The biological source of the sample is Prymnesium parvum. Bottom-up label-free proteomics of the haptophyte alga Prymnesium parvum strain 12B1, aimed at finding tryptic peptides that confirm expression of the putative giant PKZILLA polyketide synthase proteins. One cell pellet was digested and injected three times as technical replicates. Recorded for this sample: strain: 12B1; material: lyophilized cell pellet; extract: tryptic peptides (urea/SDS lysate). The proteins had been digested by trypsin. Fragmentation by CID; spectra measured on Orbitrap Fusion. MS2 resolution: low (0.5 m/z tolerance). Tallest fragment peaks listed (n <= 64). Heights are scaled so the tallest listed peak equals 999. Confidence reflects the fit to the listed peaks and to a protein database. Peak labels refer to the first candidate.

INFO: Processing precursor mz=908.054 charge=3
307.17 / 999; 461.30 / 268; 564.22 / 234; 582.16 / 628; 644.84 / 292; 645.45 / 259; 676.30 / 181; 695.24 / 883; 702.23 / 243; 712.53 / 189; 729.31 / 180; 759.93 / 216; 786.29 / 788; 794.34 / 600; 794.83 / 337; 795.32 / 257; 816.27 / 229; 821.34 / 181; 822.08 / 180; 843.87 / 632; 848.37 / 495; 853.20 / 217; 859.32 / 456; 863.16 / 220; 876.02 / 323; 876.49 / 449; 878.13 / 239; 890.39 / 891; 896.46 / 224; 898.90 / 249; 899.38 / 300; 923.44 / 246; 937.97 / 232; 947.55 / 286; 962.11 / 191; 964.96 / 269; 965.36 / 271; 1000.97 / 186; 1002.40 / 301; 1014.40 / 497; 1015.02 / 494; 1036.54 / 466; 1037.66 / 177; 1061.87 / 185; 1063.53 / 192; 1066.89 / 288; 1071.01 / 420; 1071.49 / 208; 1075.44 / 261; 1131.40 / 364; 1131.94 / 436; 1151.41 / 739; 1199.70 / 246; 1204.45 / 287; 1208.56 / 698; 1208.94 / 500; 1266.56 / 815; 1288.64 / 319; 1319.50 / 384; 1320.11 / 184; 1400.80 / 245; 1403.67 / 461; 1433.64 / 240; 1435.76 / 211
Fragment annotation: 307.17 [y2 +C[+57.0215]K]; 582.16 [y4 +C[+57.0215]D]; 695.24 [y5 +L]; 794.34 [y6 +V]; 923.44 [y7 +E]; 1036.54 [y8 +L]; 1151.41 [y9 +D]; 1266.56 [y10 +D]; 1403.67 [y11 +H]; 759.93 [y12++ +D]; 937.97 [y15++ +VQE]; 1002.40 [y16++ +E]; 1066.89 [y17++ +E]; 1131.94 [y18++ +E]; 461.30 [b5]; 848.37 [b8 +EEE]; 947.55 [b9 +V]; 1075.44 [b10 +Q]; 1204.45 [b11 +E]; 1319.50 [b12 +D]; 729.31 [b13++ +H]; 786.29 [b14++ +D]; 843.87 [b15++ +D]; 965.36 [b17++ +LE]; 1014.40 [b18++ +V]; 1071.01 [b19++ +L]; 1208.56 [b21++ +C[+57.0215]D]; 564.22 [y4-H2O]; 1199.70 [b21-H2O++]; 702.23 [y11++ or b7-NH3]; 859.32 [y22+++ or b22+++]; 1037.66 [y8 isotope]
Potential peptides: {"FGAGKEEEVQEDHDDLEVLC[+57.0215]DC[+57.0215]K": "99%"}
Chemical formula: C112H172N30O45S2
Calculated mass: 2721.1534 Da
Cleavages seen: 16 of 22
Measured neutral mass: 2721.140 Da